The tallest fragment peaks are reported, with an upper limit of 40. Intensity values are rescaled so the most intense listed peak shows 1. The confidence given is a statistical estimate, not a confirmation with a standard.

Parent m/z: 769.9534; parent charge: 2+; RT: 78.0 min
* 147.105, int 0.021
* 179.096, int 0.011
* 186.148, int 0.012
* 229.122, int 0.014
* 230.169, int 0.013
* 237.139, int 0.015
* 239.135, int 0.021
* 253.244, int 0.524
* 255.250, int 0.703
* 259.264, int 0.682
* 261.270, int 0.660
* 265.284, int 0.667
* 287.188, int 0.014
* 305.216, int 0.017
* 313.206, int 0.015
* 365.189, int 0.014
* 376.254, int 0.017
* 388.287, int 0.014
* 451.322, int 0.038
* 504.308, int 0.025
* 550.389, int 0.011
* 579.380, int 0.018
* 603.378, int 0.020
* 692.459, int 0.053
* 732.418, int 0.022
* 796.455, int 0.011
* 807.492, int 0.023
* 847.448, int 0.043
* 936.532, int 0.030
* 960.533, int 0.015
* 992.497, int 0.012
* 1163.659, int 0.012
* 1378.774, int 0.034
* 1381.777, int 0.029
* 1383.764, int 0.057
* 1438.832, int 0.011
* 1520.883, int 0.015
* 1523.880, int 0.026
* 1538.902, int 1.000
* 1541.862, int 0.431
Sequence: (+304.21)-AQVEDLQK(+304.21)
Match probability: 0.90
Close rivals: nothing close
Chemical formula: C55[13C]14H117N13[15N]4O21 | Theoretical neutral mass: 1537.8961 Da | Precursor error: -2.5 ppm | Bonds covered: 7 of 7 | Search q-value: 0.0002 | Neutral mass: 1537.892 Da | Residues the ladder does not order: none
Fragment ions: {"y1+": 451.32, "y2+": 579.38, "y3+": 692.46, "y4+": 807.49, "y5+": 936.53, "y7+": 1163.66, "b1+": 376.25, "b2+": 504.31, "b3+": 603.38, "b4+": 732.42, "b5+": 847.45, "b6+": 960.53, "prec+": 1538.90, "tag ion": 305.22}

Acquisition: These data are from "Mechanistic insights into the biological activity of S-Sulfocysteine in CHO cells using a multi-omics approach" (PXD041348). The sample was obtained from Cricetulus griseus. Experimental condition: run type: fraction series; strain: CHO-K1 GS; material: cells; extract: tryptic peptides, high pH reversed-phase fraction; fraction: fraction 2. The enzyme used for digestion was trypsin. Run on timsTOF Pro.